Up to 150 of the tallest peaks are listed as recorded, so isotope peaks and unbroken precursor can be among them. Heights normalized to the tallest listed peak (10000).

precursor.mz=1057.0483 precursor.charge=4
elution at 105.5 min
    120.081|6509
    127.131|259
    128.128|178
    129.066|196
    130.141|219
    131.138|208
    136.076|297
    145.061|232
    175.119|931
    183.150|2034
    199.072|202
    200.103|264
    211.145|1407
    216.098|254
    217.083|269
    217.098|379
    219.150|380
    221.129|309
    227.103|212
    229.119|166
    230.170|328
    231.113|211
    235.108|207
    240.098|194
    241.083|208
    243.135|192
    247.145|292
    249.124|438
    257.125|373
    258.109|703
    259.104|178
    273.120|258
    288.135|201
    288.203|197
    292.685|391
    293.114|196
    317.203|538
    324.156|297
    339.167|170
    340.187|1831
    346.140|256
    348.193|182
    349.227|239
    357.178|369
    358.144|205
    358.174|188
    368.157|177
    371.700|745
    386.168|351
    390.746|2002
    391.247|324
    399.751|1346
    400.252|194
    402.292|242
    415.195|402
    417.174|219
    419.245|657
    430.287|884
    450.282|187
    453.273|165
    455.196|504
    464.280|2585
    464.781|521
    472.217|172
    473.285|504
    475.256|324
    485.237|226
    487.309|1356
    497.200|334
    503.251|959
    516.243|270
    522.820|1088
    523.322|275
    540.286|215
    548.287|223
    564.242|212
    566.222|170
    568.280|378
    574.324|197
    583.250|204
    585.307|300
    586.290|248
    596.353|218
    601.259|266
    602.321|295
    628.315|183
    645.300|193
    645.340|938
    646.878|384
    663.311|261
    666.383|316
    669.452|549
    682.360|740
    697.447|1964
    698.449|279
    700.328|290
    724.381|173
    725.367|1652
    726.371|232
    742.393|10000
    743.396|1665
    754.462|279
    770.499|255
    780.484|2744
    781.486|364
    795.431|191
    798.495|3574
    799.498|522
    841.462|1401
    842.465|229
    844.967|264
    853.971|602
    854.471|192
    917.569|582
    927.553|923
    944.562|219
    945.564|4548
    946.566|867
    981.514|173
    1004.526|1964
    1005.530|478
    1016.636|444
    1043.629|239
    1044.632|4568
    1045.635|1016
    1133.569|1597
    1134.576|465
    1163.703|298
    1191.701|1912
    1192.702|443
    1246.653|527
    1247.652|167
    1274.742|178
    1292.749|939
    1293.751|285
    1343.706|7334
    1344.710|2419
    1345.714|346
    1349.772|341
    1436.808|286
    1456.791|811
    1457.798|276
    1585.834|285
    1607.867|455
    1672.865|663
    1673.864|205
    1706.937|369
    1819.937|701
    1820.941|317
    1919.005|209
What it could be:
1. (tmt)-SIGPLTFVFTGSGNVSQGAQEVFSELPIEYVPPEMLR (confidence 99%)
Elemental formula: C190[13C]4H299N44[15N]O58S | Calculated monoisotopic mass: 4224.1656 Da | Mass error: -0.4 ppm | Explained intensity: 83% | Backbone bonds with an ion: 29 of 36 | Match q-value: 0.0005 | Residues the ladder does not order: P4-L5, G13-N14, S16-E21
Assignments: y1 +R 175.119; y2 +L 288.203; y3 +M 419.245; y4 +E 548.287; y5 +P 645.340; y6 +P 742.393; y6^2 371.700; y7 +V 841.462; y8 +Y 1004.526; y9 +E 1133.569; y10 +I 1246.653; y11 +P 1343.706; y12 +L 1456.791; y13 +E 1585.834; y14 +S 1672.865; y15 +F 1819.937; y16 +V 1919.005; b1 +(tmt)-S 317.203; b2 +I 430.287; b3 +G 487.309; b5 +PL 697.447; b6 +T 798.495; b7 +F 945.564; b8 +V 1044.632; b9 +F 1191.701; b10 +T 1292.749; b11 +G 1349.772; b12 +S 1436.808; b14 +GN 1607.867; b15 +V 1706.937; y5-NH3 628.315; y6-H2O 724.381; y6-NH3 725.367; b6-H2O 780.484; b7-H2O 927.553; b10-H2O 1274.742; a2 402.292; a5 669.452; a6 770.499; a7 917.569; a8 1016.636; a9 1163.703; internal GA 129.066; internal GS 145.061; internal PL-CO 183.150; internal SE-H2O 199.072; internal AQ 200.103; internal PL 211.145; internal SQ 216.098; internal SE 217.083; internal FS-H2O 217.098; internal FV-CO 219.150; internal TF-CO 221.129; internal PE 227.103; internal EV 229.119; internal TF-H2O 231.113; internal FS 235.108; internal QE-H2O 240.098; internal EL 243.135; internal FV 247.145; internal TF 249.124; internal QGA 257.125; internal QE 258.109; internal SGN 259.104; internal SQG 273.120; internal EY 293.114; internal PPE 324.156; internal QEV-H2O 339.167; internal ELP 340.187; internal TFV 348.193; internal QEV 357.178; internal PEM 358.144; internal SGNV 358.174; internal GAQE 386.168; internal ELPI 453.273; internal PPEM 455.196; internal PIEY 503.251; internal PPEML 568.280; internal PIEYV 602.321; F immonium 120.081; Y immonium 136.076; cleaved tag 230.170; reporter 127.131; reporter 128.128; reporter 130.141; reporter 131.138; b5+i 698.449; y6-NH3+i 726.371; y6+i 743.396; b6-H2O+i 781.486; b6+i 799.498; y7+i 842.465; b7+i 946.566; y8+i 1005.530; b8+i 1045.635; y9+i 1134.576; b9+i 1192.702; y10+i 1247.652; b10+i 1293.751; y11+i 1344.710; y11+2i 1345.714; y12+i 1457.798; y14+i 1673.864; y15+i 1820.941

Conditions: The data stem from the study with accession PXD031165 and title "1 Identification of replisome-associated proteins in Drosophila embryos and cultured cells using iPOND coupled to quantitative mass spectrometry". In terms of species, the sample is from Drosophila melanogaster. The sample: extract: iPOND streptavidin pull-down of EdU-labelled nascent chromatin; multiplexed conditions: EdU pulse and thymidine chase replicates. Protease: trypsin. Tandem mass spectra were obtained by HCD.